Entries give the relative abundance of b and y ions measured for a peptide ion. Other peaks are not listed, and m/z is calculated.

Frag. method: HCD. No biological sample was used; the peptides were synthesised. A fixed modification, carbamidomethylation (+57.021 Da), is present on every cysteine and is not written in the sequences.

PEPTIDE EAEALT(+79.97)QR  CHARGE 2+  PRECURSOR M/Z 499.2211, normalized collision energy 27
175.119 (240) = y1
201.087 (719) = b2
299.141 (30) = y4 2+
303.178 (450) = y2
330.130 (190) = b3
334.660 (210) = y5 2+
399.181 (100) = y6 2+
401.167 (90) = b4
434.700 (80) = y7 2+
484.192 (779) = y3
597.276 (599) = y4
668.313 (999) = y5
797.355 (340) = y6
868.392 (70) = y7

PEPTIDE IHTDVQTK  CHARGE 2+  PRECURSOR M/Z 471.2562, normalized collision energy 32
147.113 (183) = y1
248.160 (215) = y2
251.150 (741) = b2
376.219 (86) = y3
414.714 (999) = y7 2+
475.287 (193) = y4
566.293 (64) = b5
590.314 (86) = y5
691.362 (859) = y6
828.421 (64) = y7

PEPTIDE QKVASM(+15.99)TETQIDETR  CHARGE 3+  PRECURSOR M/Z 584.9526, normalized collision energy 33
175.119 (130) = y1
257.161 (20) = b2
260.622 (10) = y4 2+
276.167 (400) = y2
356.229 (70) = b3
381.694 (40) = b7 2+
405.209 (390) = y3
427.266 (40) = b4
431.717 (10) = y7 2+
446.216 (20) = b8 2+
496.740 (20) = b9 2+
520.236 (949) = y4
633.320 (919) = y5
661.334 (50) = b6
761.379 (519) = y6
762.381 (190) = b7
862.427 (999) = y7
891.424 (50) = b8
991.469 (100) = y8
992.472 (70) = b9
1092.517 (80) = y9
1120.530 (20) = b10

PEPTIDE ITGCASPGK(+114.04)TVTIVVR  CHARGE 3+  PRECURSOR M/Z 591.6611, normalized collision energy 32
175.119 (150) = y1
215.139 (260) = b2
274.187 (60) = y2
373.256 (180) = y3
486.340 (180) = y4
503.228 (10) = b5
515.324 (30) = y8 2+
543.835 (50) = y9 2+
544.264 (20) = b10 2+
587.388 (739) = y5
590.260 (30) = b6
592.362 (999) = y10 2+
635.878 (220) = y11 2+
671.396 (20) = y12 2+
686.456 (310) = y6
744.334 (20) = b8
750.398 (20) = b14 2+
751.411 (50) = y13 2+
779.922 (150) = y14 2+
787.504 (539) = y7
830.446 (160) = y15 2+
986.472 (30) = b9
1029.641 (60) = y8
1086.663 (130) = y9
1183.716 (470) = y10
1270.748 (100) = y11
1341.785 (40) = y12

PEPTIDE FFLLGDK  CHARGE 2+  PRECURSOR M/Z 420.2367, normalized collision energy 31
147.113 (170) = y1
262.140 (160) = y2
295.144 (300) = b2
319.161 (649) = y3
408.228 (30) = b3
432.245 (579) = y4
545.329 (999) = y5
692.398 (440) = y6

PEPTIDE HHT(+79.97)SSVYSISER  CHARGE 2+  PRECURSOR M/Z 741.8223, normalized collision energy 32
175.119 (130) = y1
275.125 (999) = b2
391.194 (40) = y3
591.310 (80) = y5
673.293 (440) = y11 2+
754.373 (140) = y6
853.441 (90) = y7
940.473 (180) = y8
1027.505 (589) = y9
1208.520 (60) = y10